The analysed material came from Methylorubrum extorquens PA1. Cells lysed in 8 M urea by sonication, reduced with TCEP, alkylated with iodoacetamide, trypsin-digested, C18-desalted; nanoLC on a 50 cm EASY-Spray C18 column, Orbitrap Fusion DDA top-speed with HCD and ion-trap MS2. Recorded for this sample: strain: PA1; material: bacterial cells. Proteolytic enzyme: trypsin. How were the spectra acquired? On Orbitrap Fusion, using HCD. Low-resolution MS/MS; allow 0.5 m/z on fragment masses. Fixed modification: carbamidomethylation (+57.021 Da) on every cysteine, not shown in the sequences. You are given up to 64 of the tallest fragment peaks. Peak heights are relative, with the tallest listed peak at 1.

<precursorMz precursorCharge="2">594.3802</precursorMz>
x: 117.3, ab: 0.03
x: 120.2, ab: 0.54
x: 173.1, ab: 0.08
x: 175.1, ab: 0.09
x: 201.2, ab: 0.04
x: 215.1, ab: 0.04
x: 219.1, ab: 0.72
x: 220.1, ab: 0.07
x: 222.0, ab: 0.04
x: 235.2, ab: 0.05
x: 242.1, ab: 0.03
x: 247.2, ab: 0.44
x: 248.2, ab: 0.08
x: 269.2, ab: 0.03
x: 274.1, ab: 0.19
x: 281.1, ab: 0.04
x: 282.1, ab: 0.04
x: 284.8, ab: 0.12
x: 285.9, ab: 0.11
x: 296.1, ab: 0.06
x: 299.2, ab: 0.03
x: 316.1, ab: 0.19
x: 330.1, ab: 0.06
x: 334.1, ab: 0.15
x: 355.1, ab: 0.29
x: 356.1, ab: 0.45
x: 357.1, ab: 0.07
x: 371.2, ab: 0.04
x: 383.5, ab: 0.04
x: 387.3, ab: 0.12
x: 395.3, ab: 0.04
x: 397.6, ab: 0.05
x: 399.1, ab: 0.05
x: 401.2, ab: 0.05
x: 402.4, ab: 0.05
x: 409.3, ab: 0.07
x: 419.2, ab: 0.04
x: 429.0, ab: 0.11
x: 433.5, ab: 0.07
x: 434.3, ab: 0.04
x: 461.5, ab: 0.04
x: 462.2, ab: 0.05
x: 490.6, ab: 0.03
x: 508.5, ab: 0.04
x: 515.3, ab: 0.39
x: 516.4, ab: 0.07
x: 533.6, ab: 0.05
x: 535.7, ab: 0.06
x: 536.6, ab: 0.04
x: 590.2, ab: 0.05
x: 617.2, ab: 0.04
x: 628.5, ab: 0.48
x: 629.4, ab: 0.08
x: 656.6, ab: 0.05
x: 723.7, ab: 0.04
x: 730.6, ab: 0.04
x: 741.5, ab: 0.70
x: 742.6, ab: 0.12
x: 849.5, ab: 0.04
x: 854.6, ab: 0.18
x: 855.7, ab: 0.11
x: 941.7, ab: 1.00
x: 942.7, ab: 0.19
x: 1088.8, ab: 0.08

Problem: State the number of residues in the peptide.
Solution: Length: 10 residues.

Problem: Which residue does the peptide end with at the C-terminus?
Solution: Arginine, written R.

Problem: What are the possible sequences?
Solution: {"VFSILLQLVR": "almost certain, 99%"}

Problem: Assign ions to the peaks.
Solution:
ion	m/z
y1	175.1
y2	274.1
y3	387.3
y4	515.3
y5	628.5
y6	741.5
y7	854.6
y8	941.7
y9	1088.8
b2	247.2
b3	334.1
b3-H2O	316.1
a2	219.1
F immonium	120.2
y4 13C	516.4
y5 13C	629.4
y6 13C	742.6
y7 13C	855.7
y8 13C	942.7

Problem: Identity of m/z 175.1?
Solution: The peak at m/z 175.1 is the ion y1, which here means the last residue (R), charge 1+.

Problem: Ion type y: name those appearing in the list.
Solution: y1, y2, y3, y4, y5, y6, y7, y8 and y9.

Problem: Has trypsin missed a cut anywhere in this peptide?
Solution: Missed sites: 0.

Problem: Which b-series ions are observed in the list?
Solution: b2 and b3.